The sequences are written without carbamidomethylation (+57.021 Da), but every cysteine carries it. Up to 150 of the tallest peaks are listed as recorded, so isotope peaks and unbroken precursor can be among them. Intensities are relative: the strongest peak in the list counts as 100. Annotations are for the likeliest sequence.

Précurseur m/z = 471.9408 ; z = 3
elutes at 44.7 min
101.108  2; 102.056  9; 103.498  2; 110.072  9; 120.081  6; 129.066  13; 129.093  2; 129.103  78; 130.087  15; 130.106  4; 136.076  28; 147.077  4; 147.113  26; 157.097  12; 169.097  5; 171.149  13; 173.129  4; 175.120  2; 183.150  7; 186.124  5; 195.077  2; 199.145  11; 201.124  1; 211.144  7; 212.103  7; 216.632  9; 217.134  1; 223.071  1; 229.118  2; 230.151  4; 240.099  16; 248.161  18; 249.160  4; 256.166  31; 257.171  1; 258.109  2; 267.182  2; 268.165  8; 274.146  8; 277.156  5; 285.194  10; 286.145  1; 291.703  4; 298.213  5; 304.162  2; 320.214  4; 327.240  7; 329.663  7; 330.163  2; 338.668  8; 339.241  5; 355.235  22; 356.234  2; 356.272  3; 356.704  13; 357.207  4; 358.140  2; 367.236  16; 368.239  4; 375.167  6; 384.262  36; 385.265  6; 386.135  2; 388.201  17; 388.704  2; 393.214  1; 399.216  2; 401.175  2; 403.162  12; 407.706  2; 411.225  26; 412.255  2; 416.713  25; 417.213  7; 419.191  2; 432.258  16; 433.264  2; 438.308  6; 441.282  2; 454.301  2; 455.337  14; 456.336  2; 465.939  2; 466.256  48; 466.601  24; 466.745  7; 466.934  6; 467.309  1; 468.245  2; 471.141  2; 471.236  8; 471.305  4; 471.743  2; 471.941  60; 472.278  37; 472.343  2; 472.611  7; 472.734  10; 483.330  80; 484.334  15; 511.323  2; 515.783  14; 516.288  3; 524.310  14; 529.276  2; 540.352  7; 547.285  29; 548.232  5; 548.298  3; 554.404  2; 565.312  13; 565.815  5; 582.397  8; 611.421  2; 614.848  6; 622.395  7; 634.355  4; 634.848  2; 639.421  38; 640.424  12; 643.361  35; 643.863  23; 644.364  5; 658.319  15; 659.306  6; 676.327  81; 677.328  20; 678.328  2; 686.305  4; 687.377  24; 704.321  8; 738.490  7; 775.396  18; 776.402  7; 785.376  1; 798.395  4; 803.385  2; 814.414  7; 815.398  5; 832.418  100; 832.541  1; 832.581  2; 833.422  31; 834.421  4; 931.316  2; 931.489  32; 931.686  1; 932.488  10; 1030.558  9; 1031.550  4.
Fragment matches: 147.113 y1 | 432.258 y3 | 216.632 y3(2+) | 547.285 y4 | 274.146 y4(2+) | 676.327 y5 | 338.668 y5(2+) | 775.396 y6 | 388.201 y6(2+) | 832.418 y7 | 416.713 y7(2+) | 931.489 y8 | 1030.558 y9 | 515.783 y9(2+) | 565.312 y10(2+) | 614.848 y11(2+) | 643.361 y12(2+) | 186.124 b2 | 285.194 b3 | 384.262 b4 | 483.330 b5 | 582.397 b6 | 291.703 b6(2+) | 639.421 b7 | 320.214 b7(2+) | 738.490 b8 | 634.355 b12(2+) | 129.103 y1-H2O | 130.087 y1-NH3 | 529.276 y4-H2O | 658.319 y5-H2O | 659.306 y5-NH3 | 329.663 y5-H2O(2+) | 814.414 y7-H2O | 815.398 y7-NH3 | 407.706 y7-H2O(2+) | 634.848 y12-NH3(2+) | 169.097 b2-NH3 | 267.182 b3-H2O | 268.165 b3-NH3 | 367.236 b4-NH3 | 622.395 b7-NH3 | 101.108 a1 | 455.337 a5 | 554.404 a6 | 611.421 a7 | 465.939 parent-H2O(3+) | 471.941 parent(3+) | 157.097 int. GV | 171.149 int. VV-CO | 199.145 int. VV | 201.124 int. VE-CO | 229.118 int. VE | 256.166 int. GVV | 298.213 int. VVV | 355.235 int. GVVV | 102.056 immonium E | 130.106 y1-H2O M+1 | 217.134 y3(2+) M+1 | 257.171 int. GVV M+1 | 330.163 y5-H2O(2+) M+1 | 368.239 b4-NH3 M+1 | 385.265 b4 M+1 | 388.704 y6(2+) M+1 | 417.213 y7(2+) M+1 | 433.264 y3 M+1 | 456.336 a5 M+1 | 472.278 parent(3+) M+1 | 472.611 parent(3+) M+2 | 484.334 b5 M+1 | 516.288 y9(2+) M+1 | 565.815 y10(2+) M+1 | 640.424 b7 M+1 | 643.863 y12(2+) M+1 | 644.364 y12(2+) M+2 | 677.328 y5 M+1 | 678.328 y5 M+2 | 776.402 y6 M+1 | 833.422 y7 M+1 | 834.421 y7 M+2 | 932.488 y8 M+1
Likeliest peptide: KGVVVVGVEDREK
Posterior probability: 99%
Molecular formula: C61H108N18O20
Calculated monoisotopic mass: 1412.7987 Da
Error: +1.3 ppm
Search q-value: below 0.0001
Order taken from the database: R11-E12

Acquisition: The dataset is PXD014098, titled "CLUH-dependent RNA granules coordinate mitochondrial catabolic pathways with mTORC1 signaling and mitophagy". The sample analysed here came from Mus musculus. The sample: material: primary hepatocytes; genotype: liver-specific Cluh knockout. Digestion was done with trypsin. Mass spectrometer: Q Exactive. Fragmentation method: HCD.